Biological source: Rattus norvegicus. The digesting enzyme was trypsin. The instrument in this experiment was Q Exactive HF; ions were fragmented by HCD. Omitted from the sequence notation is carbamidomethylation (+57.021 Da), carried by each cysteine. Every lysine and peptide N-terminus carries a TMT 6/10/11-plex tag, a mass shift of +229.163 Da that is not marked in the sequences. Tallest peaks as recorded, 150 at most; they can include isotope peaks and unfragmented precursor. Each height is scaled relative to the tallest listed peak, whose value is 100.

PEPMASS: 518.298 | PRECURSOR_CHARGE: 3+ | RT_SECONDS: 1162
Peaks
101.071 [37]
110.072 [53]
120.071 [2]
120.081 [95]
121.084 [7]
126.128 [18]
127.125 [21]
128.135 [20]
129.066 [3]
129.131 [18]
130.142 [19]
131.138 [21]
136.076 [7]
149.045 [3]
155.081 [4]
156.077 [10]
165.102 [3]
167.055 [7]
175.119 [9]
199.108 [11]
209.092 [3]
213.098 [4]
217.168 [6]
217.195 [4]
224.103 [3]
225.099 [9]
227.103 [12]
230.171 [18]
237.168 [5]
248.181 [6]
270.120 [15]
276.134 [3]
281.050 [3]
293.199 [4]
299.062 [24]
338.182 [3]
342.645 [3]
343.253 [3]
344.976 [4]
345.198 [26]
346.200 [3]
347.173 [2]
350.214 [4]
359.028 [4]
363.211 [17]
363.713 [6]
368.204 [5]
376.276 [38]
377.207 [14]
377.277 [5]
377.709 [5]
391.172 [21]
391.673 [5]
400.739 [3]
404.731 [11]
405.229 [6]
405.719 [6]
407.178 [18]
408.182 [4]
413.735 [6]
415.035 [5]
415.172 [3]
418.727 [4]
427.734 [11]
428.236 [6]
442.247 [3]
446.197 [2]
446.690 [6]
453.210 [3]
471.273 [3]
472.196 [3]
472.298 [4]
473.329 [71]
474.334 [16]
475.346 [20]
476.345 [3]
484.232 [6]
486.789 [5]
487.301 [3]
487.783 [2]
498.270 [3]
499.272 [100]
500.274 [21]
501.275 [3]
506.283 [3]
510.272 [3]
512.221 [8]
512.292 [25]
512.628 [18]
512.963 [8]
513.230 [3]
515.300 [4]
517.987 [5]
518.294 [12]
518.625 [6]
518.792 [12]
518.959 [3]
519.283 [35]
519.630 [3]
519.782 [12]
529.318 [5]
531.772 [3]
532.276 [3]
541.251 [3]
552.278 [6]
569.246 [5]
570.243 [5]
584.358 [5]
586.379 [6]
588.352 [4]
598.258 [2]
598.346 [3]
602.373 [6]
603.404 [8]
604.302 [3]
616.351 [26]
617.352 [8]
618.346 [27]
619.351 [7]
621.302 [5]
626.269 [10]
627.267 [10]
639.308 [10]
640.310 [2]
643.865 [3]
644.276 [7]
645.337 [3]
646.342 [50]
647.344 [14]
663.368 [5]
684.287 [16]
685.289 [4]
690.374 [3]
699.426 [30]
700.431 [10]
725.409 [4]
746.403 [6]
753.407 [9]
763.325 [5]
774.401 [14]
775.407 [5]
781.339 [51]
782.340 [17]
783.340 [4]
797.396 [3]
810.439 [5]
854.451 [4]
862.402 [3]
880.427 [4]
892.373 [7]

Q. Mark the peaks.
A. imm(H) = 110.072 | reporter = 126.128 | reporter = 127.125 | reporter = 128.135 | reporter = 129.131 | reporter = 130.142 | reporter = 131.138 | tag ion = 230.171 | y2++ = 237.168 | b1 = 343.253 | y4++ = 350.214 | b5-H2O++ = 368.204 | y1 = 376.276 | b5++ = 377.207 | y1 isotope = 377.277 | b5++ isotope = 377.709 | y5++ = 400.739 | b6-H2O++ = 418.727 | b6++ = 427.734 | b6++ isotope = 428.236 | b2 = 472.298 | y2 = 473.329 | y2 isotope = 474.334 | precursor-H2O+++ = 512.292 | precursor-H2O+++ isotope = 512.628 | precursor-H2O+++ 2nd isotope = 512.963 | precursor+++ = 518.294 | precursor+++ isotope = 518.625 | precursor+++ 2nd isotope = 518.959 | b3 = 529.318 | b8-H2O++ = 531.772 | b8-H2O++ isotope = 532.276 | y3-H2O = 584.358 | a4 = 588.352 | b4-H2O = 598.346 | y3 = 602.373 | b4 = 616.351 | b4 isotope = 617.352 | y4 = 699.426 | y4 isotope = 700.431 | a5 = 725.409 | b5 = 753.407 | b6 = 854.451

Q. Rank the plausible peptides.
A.
1. LEGSHTPEPK | 0.99

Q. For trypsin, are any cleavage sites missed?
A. No.

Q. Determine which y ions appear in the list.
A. y1, y2, y3, y4 and y5.

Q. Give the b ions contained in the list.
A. b1, b2, b3, b4, b5 and b6.